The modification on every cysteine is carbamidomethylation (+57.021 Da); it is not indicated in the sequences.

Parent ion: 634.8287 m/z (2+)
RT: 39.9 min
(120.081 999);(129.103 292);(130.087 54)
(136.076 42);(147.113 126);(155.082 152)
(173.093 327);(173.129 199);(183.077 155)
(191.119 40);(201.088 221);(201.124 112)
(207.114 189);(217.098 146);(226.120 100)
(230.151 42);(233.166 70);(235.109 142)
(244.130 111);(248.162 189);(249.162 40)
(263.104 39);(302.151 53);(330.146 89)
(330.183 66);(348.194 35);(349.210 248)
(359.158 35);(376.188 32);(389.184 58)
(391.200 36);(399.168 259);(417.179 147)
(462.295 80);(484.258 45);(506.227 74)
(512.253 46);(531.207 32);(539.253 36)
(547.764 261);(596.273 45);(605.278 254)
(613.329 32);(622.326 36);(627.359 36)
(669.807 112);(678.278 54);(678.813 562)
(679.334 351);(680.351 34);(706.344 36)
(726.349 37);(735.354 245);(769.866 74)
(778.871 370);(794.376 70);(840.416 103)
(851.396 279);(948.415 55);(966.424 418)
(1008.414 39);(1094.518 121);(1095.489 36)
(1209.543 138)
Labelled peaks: -
Best match: none found

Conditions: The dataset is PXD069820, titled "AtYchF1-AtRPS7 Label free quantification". The sample originates from Arabidopsis thaliana. Protease used: trypsin. The instrument in this experiment was Orbitrap Fusion Lumos; ions were fragmented by HCD.